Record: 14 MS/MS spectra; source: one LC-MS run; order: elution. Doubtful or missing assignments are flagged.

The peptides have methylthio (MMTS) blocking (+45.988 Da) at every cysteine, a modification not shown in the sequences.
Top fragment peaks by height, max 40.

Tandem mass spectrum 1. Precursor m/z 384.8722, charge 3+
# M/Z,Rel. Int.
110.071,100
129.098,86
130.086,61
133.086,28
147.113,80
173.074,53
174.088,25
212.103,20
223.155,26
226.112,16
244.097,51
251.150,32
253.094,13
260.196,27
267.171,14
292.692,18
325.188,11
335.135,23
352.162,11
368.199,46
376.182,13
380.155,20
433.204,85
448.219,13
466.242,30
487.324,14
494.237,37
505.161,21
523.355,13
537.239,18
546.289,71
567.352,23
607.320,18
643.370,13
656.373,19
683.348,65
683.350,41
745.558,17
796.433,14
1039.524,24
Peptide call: IGDALHIGGGN(deam)K
Conf.: 98%
What each peak is: immonium H (110.071), y1-NH3 (130.086), y1 (147.113), int(LH-CO) (223.155), int(LH) (251.150), y4 (376.182), y5 (433.204), y6 (546.289), b6 (607.320), y7 (683.348), y8 (796.433), y11 (1039.524)

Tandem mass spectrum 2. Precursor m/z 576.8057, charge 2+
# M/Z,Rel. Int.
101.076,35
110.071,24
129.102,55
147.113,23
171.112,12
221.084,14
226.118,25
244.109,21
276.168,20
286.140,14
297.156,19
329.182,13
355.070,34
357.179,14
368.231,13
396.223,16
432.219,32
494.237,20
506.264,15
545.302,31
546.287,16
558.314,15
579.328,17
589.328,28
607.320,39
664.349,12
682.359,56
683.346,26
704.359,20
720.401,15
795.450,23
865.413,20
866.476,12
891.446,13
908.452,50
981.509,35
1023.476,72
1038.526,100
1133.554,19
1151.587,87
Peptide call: IGDALHIGGGNK as its M+1 isotope
Conf.: 90%
What each peak is: immonium H (110.071), y1-H2O (129.102), y1 (147.113), b2 (171.112), b3 (286.140), a4 (329.182), b4 (357.179), y5 (432.219), y6 (545.302), a6 (579.328), b6 (607.320), y7 (682.359), b7 (720.401), y8 (795.450), y9 (866.476), y10 (981.509), y11 (1038.526)

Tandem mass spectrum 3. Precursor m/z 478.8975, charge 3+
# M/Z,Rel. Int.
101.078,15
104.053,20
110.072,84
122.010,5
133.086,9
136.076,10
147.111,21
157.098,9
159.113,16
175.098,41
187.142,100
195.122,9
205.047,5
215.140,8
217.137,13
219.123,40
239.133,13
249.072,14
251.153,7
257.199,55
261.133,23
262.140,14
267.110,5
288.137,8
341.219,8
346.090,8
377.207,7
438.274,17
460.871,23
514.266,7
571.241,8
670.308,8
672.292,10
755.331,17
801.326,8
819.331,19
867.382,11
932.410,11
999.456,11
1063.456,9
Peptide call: TIGVMIM(ox)THGDDK as its M+1 isotope
Conf.: 99%
What each peak is: immonium M (104.053), immonium H (110.072), y1 (147.111), int(GV) (157.098), a2 (187.142), b2 (215.140), y2 (262.140), int(GVM) (288.137), y5 (571.241), y6 (672.292), y7-CH4SO (755.331), y7-H2O (801.326), y7 (819.331), y8 (932.410), y9-CH4SO (999.456), y9 (1063.456)

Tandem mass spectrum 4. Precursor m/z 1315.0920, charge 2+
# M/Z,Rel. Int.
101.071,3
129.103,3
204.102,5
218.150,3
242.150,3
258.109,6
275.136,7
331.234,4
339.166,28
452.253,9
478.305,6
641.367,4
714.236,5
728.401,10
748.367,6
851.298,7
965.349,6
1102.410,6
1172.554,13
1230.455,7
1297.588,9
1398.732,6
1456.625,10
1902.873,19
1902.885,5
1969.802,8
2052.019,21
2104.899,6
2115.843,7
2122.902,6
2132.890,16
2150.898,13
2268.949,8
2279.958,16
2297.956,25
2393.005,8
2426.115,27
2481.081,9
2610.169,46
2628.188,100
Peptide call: SN(deam)GSDDHHNHQLLSQNDSYFLAK as its M+1 isotope
Conf.: 90%
What each peak is: immonium Q (101.071), y1-H2O (129.103), y2 (218.150), int(QL) (242.150), y3 (331.234), y4 (478.305), y5 (641.367), b7 (714.236), y6 (728.401), b8 (851.298), b9 (965.349), b10 (1102.410), y10 (1172.554), b11 (1230.455), y12 (1398.732), b13 (1456.625), b18-H2O (1969.802), y17 (2052.019), a19 (2122.902), b19-H2O (2132.890), b19 (2150.898), b20-H2O (2279.958), b20 (2297.956), b21-H2O (2393.005), y21 (2426.115), p (2628.188)

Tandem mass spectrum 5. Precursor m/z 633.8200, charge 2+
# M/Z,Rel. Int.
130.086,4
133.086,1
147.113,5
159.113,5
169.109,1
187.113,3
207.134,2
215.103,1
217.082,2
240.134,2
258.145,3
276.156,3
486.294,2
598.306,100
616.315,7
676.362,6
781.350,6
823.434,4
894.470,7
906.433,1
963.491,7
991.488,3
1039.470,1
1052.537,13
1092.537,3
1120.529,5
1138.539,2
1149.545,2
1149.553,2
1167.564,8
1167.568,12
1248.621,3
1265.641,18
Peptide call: VN(deam)PVELSHNEK
Conf.: 75%
Lower-ranked matches: DVSAFIMNLEK - 10%
More than one sequence is compatible with the scan.
What each peak is for the leading candidate: y1-NH3 (130.086), y1 (147.113), b2 (215.103), y2-H2O (258.145), y2 (276.156), a9 (963.491), b9 (991.488), y9 (1052.537), a10 (1092.537), b10 (1120.529), y10-H2O (1149.553), y10 (1167.564)

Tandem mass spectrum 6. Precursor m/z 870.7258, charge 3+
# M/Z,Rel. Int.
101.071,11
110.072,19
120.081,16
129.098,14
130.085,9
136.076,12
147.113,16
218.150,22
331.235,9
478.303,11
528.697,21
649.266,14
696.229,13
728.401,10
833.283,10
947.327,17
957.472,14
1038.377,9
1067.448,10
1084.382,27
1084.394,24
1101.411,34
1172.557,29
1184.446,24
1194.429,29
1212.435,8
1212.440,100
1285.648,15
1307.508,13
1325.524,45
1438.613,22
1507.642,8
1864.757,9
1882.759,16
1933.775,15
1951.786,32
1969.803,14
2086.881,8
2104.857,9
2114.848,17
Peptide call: SN(-nh3)GSDDHHNHQLLSQNDSYFLAK
Conf.: 55%
Lower-ranked matches: SNGSDDHHN(-nh3)HQLLSQNDSYFLAK - 10%
The peaks do not settle the modification site.
What each peak is for the leading candidate: immonium Q (101.071), immonium H (110.072), immonium F (120.081), y1-NH3 (130.085), immonium Y (136.076), y1 (147.113), y2 (218.150), y3 (331.235), y4 (478.303), b7 (696.229), y6 (728.401), b8 (833.283), b9 (947.327), y8 (957.472), b10 (1084.382), y10 (1172.557), a11 (1184.446), b11-H2O (1194.429), b11 (1212.440), y11 (1285.648), b12-H2O (1307.508), b12 (1325.524), b13 (1438.613), b14-H2O (1507.642), b17-H2O (1864.757), b17 (1882.759), b18-H2O (1951.786), b18 (1969.803), b19-H2O (2114.848)

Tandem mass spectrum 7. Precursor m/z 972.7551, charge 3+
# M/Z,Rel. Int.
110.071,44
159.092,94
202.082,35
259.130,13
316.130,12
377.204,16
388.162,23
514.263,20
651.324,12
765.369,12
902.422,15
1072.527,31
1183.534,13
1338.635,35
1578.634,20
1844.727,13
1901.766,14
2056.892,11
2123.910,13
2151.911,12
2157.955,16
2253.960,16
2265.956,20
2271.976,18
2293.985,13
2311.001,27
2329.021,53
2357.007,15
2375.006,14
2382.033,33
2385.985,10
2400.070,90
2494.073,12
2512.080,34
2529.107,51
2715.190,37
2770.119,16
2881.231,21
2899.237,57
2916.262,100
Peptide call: unassigned

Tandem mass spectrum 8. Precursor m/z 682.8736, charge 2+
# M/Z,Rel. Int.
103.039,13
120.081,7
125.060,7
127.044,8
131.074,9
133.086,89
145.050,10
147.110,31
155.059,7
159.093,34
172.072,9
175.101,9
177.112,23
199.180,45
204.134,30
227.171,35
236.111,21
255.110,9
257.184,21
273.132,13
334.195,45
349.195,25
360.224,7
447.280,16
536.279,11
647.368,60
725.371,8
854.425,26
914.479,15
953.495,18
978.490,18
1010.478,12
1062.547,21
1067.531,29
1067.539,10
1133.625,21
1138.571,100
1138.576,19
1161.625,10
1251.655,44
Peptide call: ILANVEETIGVGK, carrying a sodium ion in place of a proton (+21.982 Da) at an undetermined site
Conf.: 90%
What each peak is: y1 (147.110), a2 (199.180), y2 (204.134), b2 (227.171), y4 (360.224), y7 (725.371), y8 (854.425), y9 (953.495), b10 (1062.547), y10 (1067.531), a11 (1133.625), y11 (1138.571), b11 (1161.625), y12 (1251.655)

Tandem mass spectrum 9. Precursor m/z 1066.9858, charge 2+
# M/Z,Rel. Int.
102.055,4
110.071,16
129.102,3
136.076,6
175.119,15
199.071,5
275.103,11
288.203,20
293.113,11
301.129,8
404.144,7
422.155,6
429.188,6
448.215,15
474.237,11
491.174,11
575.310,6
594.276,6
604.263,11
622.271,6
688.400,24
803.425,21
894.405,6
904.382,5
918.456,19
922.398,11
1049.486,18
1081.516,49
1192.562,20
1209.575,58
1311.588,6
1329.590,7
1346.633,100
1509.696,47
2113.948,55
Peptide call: EYESLYHQYDDLTGEIR as its M+2 isotope
Conf.: 99%
What each peak is: a1 (102.055), immonium H (110.071), immonium Y (136.076), y1 (175.119), b2-H2O (275.103), y2 (288.203), b2 (293.113), int(YH) (301.129), b3-H2O (404.144), b3 (422.155), int(YHQ) (429.188), b4-H2O (491.174), y5 (575.310), a5 (594.276), b5-H2O (604.263), b5 (622.271), y6 (688.400), y7 (803.425), a7 (894.405), b7-H2O (904.382), y8 (918.456), b7 (922.398), y9 (1081.516), y10 (1209.575), y11 (1346.633), y12 (1509.696)

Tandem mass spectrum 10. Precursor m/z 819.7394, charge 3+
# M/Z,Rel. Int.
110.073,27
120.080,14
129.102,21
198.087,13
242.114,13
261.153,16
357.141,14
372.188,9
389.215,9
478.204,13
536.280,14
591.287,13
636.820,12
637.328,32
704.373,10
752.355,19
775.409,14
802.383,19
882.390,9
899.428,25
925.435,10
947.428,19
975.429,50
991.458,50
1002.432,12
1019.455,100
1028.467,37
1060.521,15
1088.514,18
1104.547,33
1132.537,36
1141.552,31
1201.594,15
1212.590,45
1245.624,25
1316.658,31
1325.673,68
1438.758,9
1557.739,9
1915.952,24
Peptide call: (+26)-TNDGKPENHILAIEFDTFQNK
Conf.: 90%
What each peak is: immonium H (110.073), immonium F (120.080), y1-H2O (129.102), b2 (242.114), y2 (261.153), b3 (357.141), y3-NH3 (372.188), y3 (389.215), int(PENH) (478.204), y4 (536.280), int(PENHI) (591.287), y5 (637.328), int(PENHIL) (704.373), y6 (752.355), b8 (882.390), y7 (899.428), a9 (991.458), b9-NH3 (1002.432), b9 (1019.455), y8 (1028.467), a10 (1104.547), b10 (1132.537), y9 (1141.552), y10 (1212.590), b11 (1245.624), b12 (1316.658), y11 (1325.673), y12 (1438.758), y16 (1915.952)

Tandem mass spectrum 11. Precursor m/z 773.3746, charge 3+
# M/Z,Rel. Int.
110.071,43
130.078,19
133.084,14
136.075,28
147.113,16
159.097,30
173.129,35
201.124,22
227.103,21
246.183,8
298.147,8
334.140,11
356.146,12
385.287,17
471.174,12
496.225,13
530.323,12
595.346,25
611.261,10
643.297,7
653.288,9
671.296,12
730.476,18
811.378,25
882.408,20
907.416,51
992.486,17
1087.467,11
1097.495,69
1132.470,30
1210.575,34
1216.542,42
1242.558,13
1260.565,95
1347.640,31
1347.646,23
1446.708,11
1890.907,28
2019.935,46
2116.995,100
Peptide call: VTPEEDSLVHISQASLDCTVK as its M+1 isotope
Conf.: 99%
What each peak is: immonium H (110.071), y1 (147.113), a2 (173.129), b2 (201.124), int(PE) (227.103), y2 (246.183), int(PEE) (356.146), int(PEED) (471.174), y4 (496.225), y5 (611.261), a6 (643.297), b6-H2O (653.288), b6 (671.296), y7 (811.378), y8 (882.408), y10 (1097.495), y11 (1210.575), y12 (1347.640), y13 (1446.708), y17 (1890.907), y18 (2019.935), y19 (2116.995)

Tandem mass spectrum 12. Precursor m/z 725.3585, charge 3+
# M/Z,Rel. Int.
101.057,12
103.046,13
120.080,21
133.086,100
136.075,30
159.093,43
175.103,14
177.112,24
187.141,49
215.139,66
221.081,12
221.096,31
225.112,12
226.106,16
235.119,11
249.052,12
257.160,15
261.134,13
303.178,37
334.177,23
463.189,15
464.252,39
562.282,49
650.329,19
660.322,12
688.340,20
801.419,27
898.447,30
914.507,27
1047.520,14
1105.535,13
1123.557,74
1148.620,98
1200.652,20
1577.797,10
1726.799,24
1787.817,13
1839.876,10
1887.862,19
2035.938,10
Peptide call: YGLLCGSDGLPHLIVNGDQR as its M+1 isotope
Conf.: 90%
What each peak is: immonium Y (136.075), b2 (221.096), y2 (303.178), b3 (334.177), y6 (688.340), y7 (801.419), y8 (914.507), y10 (1148.620), y15 (1577.797), y16 (1726.799), y17 (1839.876)

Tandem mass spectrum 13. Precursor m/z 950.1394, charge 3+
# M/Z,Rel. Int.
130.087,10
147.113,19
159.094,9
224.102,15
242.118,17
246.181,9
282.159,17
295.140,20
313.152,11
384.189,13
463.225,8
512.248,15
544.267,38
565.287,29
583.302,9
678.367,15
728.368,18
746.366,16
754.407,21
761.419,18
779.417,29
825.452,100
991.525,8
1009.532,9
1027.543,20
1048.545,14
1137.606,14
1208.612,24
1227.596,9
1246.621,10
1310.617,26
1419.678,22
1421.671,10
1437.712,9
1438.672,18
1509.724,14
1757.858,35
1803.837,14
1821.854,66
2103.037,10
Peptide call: TTPPSVYPLAPGSAAQTN(-nh3)SM(ox)VTLGCLVK
Conf.: 35%
What each peak is: y1-NH3 (130.087), y1 (147.113), y2 (246.181), int(APGS) (313.152), int(PGSAA) (384.189), int(PGSAAQ) (512.248), y5 (565.287), b6 (583.302), y6 (678.367), b7-H2O (728.368), b7 (746.366), y7 (779.417), b10-H2O (1009.532), b10 (1027.543), y12-CH4SO (1246.621), y12 (1310.617), y13 (1438.672), y14 (1509.724), y18-CH4SO (1757.858), y18-H2O (1803.837), y18 (1821.854), y21 (2103.037)

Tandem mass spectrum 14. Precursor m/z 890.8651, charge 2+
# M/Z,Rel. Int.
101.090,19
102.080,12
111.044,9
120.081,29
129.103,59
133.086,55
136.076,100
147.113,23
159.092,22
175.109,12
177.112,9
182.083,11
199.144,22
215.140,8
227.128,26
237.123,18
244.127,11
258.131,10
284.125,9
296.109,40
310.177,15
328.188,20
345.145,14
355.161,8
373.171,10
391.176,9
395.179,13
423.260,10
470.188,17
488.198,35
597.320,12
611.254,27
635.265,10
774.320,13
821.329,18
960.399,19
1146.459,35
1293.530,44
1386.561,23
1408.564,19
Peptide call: KDEN(deam)FGEWYSEVCK
Conf.: 99%
What each peak is: immonium F (120.081), y1-H2O (129.103), immonium Y (136.076), y1 (147.113), immonium W (159.092), b2 (244.127), y2 (296.109), b3-H2O (355.161), b3 (373.171), y3 (395.179), b4-H2O (470.188), b4 (488.198), y5 (611.254), b5 (635.265), y6 (774.320), b7 (821.329), y7 (960.399), y9 (1146.459), y10 (1293.530), b11 (1386.561), y11 (1408.564)

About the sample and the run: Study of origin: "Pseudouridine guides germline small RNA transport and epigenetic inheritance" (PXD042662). Organism(s): Arabidopsis thaliana. The study asks whether pseudouridine marks inherited germline small RNAs in Arabidopsis and mouse. This proteomics part immunoprecipitates GFP-tagged NHP2, a cofactor of the pseudouridine synthase DKC1, from Arabidopsis plants and compares it with control immunoprecipitations from wild-type Col-0 plants to find interacting proteins such as Argonautes. Anti-GFP magnetic bead co-IP from GFP-NHP2 or Col-0 tissue; in-solution trypsin digestion (TCEP, MMTS); Evosep One 88 min gradient on C18 column; Orbitrap Exploris 480, positive mode DDA, HCD. Experimental condition: extract: anti-GFP immunoprecipitation. Peptides were produced with trypsin as the protease. Instrument used: Orbitrap Exploris 480.